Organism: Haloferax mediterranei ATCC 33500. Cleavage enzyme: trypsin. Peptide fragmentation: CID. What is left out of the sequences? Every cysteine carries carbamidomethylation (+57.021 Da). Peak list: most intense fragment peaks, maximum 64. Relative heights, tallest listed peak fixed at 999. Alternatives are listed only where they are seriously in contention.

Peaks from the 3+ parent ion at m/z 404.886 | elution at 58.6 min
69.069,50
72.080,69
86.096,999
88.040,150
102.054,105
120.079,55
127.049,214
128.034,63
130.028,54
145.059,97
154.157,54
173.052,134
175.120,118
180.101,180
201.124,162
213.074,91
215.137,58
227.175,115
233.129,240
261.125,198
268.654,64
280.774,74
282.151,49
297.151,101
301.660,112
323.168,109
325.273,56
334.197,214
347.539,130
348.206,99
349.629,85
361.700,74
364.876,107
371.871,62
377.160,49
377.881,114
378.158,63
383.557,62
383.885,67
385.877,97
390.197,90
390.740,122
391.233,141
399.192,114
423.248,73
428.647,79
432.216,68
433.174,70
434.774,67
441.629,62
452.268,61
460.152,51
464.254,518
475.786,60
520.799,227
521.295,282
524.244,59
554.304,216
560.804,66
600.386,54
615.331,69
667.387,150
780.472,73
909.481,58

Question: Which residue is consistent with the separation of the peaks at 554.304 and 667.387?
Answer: Here the gap is 113.083, a match for leucine or isoleucine (L/I) with its residue mass of 113.084.

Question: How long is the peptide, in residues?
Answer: 10 residues.

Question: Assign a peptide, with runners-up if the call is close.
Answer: GDIM[Oxidation]LLEIHR
Confidence: almost certain

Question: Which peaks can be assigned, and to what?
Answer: L/I immonium at 86.096 | y7 2+ at 464.254 | y8 2+ at 520.799 | y4 at 554.304 | y5 2+ at 334.197 | D immonium at 88.040 | y5 at 667.387 | y6 2+ at 390.740 | y1 at 175.120 | E immonium at 102.054 | a2 at 145.059 | y9 3+ at 385.877 | y6 at 780.472 | b4 at 433.174